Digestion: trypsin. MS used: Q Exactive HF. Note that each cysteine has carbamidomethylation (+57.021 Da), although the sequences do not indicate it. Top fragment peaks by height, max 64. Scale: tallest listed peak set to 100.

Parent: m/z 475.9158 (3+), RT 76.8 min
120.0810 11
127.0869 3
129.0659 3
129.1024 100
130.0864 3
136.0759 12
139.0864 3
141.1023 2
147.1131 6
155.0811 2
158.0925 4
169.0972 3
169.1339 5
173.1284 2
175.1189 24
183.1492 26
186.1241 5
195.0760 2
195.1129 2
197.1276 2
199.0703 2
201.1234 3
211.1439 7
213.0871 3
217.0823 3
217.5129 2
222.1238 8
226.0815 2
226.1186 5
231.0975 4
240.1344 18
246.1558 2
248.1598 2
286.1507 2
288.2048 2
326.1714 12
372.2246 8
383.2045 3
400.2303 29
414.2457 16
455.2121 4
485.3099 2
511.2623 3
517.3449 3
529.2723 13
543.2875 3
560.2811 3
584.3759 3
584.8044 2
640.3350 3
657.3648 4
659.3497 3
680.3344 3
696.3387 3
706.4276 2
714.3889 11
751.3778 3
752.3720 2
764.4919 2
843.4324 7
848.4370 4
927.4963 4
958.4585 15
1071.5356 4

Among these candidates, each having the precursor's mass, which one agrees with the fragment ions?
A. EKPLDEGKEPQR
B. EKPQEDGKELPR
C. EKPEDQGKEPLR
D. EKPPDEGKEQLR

A
b and y ions matched to peaks: 9 for A, 3 for B, 5 for C and 4 for D.

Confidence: confident
Explained peaks: 158.0925 (y1-NH3), 169.0972 (b3-H2O^2), 175.1189 (y1), 240.1344 (b2-H2O), 286.1507 (y2-NH3), 326.1714 (internal PLD), 383.2045 (y3-NH3), 400.2303 (y3), 455.2121 (internal PLDE), 511.2623 (y4-H2O), 529.2723 (y4), 584.8044 (y10^2), 640.3350 (y5-NH3), 657.3648 (y5), 714.3889 (y6), 843.4324 (y7), 958.4585 (y8), 1071.5356 (y9)